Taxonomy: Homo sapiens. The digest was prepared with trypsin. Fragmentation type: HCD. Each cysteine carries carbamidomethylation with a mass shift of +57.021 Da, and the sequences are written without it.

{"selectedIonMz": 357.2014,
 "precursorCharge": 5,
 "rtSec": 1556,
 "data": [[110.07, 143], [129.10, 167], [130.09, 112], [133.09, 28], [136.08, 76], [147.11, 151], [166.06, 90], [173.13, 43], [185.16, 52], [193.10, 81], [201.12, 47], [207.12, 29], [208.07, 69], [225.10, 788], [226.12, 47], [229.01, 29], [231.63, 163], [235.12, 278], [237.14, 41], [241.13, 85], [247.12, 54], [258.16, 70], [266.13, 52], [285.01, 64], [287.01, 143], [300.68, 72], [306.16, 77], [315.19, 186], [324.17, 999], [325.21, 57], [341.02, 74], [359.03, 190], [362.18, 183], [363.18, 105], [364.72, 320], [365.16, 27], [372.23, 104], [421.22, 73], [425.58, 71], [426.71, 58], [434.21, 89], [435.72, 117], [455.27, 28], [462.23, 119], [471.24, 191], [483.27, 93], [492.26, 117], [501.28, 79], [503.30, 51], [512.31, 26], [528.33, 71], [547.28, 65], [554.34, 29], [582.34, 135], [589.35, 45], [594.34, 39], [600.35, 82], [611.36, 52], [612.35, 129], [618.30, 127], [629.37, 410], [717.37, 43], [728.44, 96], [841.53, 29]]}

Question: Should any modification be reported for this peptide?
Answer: Negative.

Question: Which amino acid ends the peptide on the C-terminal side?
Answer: K = lysine.

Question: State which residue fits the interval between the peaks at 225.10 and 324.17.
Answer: Measured gap 99.07 versus residue mass 99.07: a match to valine (V).

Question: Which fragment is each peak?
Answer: [(147.11, "y1"), (372.23, "y3"), (528.33, "y4"), (629.37, "y5"), (315.19, "y5++"), (728.44, "y6"), (364.72, "y6++"), (841.53, "y7"), (589.35, "y10++"), (425.58, "y11+++"), (225.10, "b2"), (324.17, "b3"), (421.22, "b4"), (435.72, "b8++"), (471.24, "b9++"), (129.10, "y1-H2O"), (130.09, "y1-NH3"), (611.36, "y5-H2O"), (612.35, "y5-NH3"), (512.31, "y9-NH3++"), (306.16, "b3-H2O"), (426.71, "b8-H2O++"), (462.23, "b9-H2O++"), (173.13, "int VT-CO"), (201.12, "int VT"), (207.12, "int PH-CO"), (226.12, "int PQ"), (235.12, "int PH"), (237.14, "int HV"), (258.16, "int TR"), (266.13, "int HQ"), (363.18, "int PHQ"), (434.21, "int PHQA"), (483.27, "int TRPQ"), (618.30, "int PSPHQA"), (110.07, "Imm-H")]

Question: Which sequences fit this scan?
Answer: SHVPSPHQALVTRPQK (near certain, 99%)